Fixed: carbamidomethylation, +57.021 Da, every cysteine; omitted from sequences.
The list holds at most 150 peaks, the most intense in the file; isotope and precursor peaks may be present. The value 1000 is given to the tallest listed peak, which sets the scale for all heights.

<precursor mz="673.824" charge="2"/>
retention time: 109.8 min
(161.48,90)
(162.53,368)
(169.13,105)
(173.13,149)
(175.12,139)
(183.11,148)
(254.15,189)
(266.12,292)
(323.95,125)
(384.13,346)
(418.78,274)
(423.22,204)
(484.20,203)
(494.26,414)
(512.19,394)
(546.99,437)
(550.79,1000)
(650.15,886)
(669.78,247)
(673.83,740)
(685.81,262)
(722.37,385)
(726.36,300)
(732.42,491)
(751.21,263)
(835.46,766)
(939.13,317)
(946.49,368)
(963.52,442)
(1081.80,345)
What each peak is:
266.12	internal HQ
384.13	b3
423.22	y3
484.20	a4
494.26	y4
512.19	b4
550.79	y9 2+
673.83	p 2+
722.37	y6
835.46	y7
946.49	y8-NH3
963.52	y8
Ranked matches:
1. DMHQILDAFEK - 99%
Formula: C59H91N15O19S | Intensity explained: 52% | Backbone bonds with an ion: 6 of 10 | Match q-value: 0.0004 | Measured neutral mass: 1345.633 Da

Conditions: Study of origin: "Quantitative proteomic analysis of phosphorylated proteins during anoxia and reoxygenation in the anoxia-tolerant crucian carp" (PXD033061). The specimen is from Carassius carassius. Sample details: material: brain; extract: phosphopeptides (TiO2 enrichment). Protein digestion was performed with trypsin. The experiment used Q Exactive as its mass spectrometer.